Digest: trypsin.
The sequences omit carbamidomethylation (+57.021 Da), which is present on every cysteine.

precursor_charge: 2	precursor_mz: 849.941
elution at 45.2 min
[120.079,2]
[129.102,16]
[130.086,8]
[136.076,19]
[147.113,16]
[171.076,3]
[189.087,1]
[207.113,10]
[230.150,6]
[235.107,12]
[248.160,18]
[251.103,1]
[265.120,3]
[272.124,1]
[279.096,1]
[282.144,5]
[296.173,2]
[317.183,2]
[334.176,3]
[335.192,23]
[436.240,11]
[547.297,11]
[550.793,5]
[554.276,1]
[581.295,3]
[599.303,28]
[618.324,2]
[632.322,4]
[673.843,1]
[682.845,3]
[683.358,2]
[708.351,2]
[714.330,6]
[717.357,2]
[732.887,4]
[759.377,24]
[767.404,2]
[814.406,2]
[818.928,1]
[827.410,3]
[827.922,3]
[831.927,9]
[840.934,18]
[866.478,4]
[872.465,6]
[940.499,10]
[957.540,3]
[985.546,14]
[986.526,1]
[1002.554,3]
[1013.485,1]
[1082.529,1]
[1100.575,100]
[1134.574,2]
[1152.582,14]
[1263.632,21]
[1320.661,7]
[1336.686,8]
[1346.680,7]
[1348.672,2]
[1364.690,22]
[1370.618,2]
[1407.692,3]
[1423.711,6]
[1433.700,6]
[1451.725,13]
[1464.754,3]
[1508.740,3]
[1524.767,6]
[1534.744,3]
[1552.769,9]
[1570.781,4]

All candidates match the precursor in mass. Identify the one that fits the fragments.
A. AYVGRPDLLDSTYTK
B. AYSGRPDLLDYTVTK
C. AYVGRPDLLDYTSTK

Chosen: C (AYVGRPDLLDYTSTK). Matched b and y ions by option: 21 for A, 9 for B and 25 for C.

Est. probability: 99%
Peak annotations: y1-18 (129.102), y1-17 (130.086), imm Y (136.076), y1 (147.113), int TS-18 (171.076), int TS (189.087), a2 (207.113), y2-18 (230.150), b2 (235.107), y2 (248.160), int DY-28 (251.103), int YT (265.120), int DY (279.096), y3-18 (317.183), b3 (334.176), y3 (335.192), y4 (436.240), b5 (547.297), b10^2 (550.793), y5-18 (581.295), y5 (599.303), b11^2 (632.322), b12-18^2 (673.843), b12^2 (682.845), y12^2 (683.358), y6 (714.330), b13-18^2 (717.357), y13^2 (732.887), b7 (759.377), y7 (827.410), prec-18^2 (840.934), b8 (872.465), y8 (940.499), b9 (985.546), b10 (1100.575), y10-18 (1134.574), y10 (1152.582), b11 (1263.632), a12 (1336.686), b12-18 (1346.680), y12-17 (1348.672), b12 (1364.690), b13-18 (1433.700), b13 (1451.725), a14 (1524.767), b14-18 (1534.744), b14 (1552.769)